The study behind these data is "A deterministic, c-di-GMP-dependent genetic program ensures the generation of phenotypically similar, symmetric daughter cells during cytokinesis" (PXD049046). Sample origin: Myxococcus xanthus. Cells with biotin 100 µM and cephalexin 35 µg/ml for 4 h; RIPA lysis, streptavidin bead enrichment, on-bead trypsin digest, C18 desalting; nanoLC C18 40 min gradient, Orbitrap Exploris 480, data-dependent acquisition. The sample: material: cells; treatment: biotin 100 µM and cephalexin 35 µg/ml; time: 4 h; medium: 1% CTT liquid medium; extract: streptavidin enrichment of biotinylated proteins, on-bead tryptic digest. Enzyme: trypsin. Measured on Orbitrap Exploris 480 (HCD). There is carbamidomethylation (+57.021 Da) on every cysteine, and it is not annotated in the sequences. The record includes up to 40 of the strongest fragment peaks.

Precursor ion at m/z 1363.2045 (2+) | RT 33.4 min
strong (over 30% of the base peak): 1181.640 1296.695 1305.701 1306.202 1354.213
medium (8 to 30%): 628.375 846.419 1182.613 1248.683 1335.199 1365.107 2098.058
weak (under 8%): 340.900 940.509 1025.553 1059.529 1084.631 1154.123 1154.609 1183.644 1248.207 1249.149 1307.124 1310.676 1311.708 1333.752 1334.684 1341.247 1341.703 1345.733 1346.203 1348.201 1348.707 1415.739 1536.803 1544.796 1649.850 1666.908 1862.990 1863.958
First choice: ILSASRPGGARDEGSVLGGVGLGSLLGDD
Probability: 90%
Monoisotopic mass: 2724.4042 Da
Intensity explained: 55%
Bond coverage: 8 of 28
Protein: TIGR00266 family protein (BHS09_02010, A0AAE6KQA6)
Precursor neutral mass: 2724.394 Da
Order not shown by the fragments: I1-R6, P7-D12, G14-L17, G18-V20, G21-L22, G23-L25, L26-D28
Fragment ions: 628.38 = b6; 846.42 = y9; 940.51 = b20^2; 1025.55 = b22^2; 1059.53 = y12; 1154.12 = b25^2; 1154.61 = y13-18; 1181.64 = b12; 1296.70 = b28^2; 1310.68 = b13; 1354.21 = p-18^2; 1415.74 = y16; 1536.80 = b16-17; 1544.80 = y17; 1649.85 = b17-17; 1666.91 = b17; 1862.99 = b20-17; 2098.06 = y23